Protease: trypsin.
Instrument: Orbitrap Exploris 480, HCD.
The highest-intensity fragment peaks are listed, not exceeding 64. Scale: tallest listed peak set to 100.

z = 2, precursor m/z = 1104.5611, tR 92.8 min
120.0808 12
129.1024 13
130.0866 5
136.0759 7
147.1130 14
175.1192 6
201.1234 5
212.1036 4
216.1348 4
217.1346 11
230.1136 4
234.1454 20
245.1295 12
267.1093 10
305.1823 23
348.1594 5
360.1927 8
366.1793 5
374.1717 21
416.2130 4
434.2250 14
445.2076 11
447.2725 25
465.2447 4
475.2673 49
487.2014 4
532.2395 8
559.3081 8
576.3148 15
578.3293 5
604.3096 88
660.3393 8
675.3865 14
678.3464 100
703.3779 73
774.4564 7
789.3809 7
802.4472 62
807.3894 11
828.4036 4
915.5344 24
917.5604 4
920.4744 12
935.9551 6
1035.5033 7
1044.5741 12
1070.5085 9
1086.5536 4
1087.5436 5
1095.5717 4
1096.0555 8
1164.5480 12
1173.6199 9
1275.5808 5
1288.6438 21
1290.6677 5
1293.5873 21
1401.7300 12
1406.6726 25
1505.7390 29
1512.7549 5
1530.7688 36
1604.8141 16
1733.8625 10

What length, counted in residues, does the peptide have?
The peptide has 19 residues.

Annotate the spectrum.
147.11 y1 +K
234.15 y2 +S
305.18 y3 +A
434.23 y4 +E
678.35 y6 +PF
807.39 y7 +E
920.47 y8 +L
1035.50 y9 +D
1164.55 y10 +E
1293.59 y11 +E
1406.67 y12 +I
1505.74 y13 +V
1604.81 y14 +V
1733.86 y15 +E
935.96 y16(2+) +H
475.27 b4
604.31 b5 +E
703.38 b6 +V
802.45 b7 +V
915.53 b8 +I
1044.57 b9 +E
1173.62 b10 +E
1288.64 b11 +D
1401.73 b12 +L
1530.77 b13 +E
129.10 y1-H2O
130.09 y1-NH3
216.13 y2-H2O
416.21 y4-H2O
660.34 y6-H2O
789.38 y7-H2O
1275.58 y11-H2O
1512.75 b13-H2O
447.27 a4
576.31 a5
675.39 a6
774.46 a7
1096.06 precursor-NH3(2+)
217.13 internal-PF-CO
245.13 internal-PF
267.11 internal-HE
366.18 internal-HEV
374.17 internal-EPF
445.21 internal-PFEA
465.24 internal-HEVV
487.20 internal-IEED
532.24 internal-PFEAS
120.08 imm F

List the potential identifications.
1) [Gln->pyro-Glu]-QLLHEVVIEEDLEPFEASK [very strong, 99%]

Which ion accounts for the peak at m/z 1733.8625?
Assignment for m/z 1733.8625: y15, i.e. the last 15 residues (EVVIEEDLEPFEASK), charge 1+.

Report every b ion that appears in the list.
b4, b5, b6, b7, b8, b9, b10, b11, b12 and b13.

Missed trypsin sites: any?
No, none.

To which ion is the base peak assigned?
The m/z 678.3464 peak is y6, meaning the last 6 residues (PFEASK), charge 1+.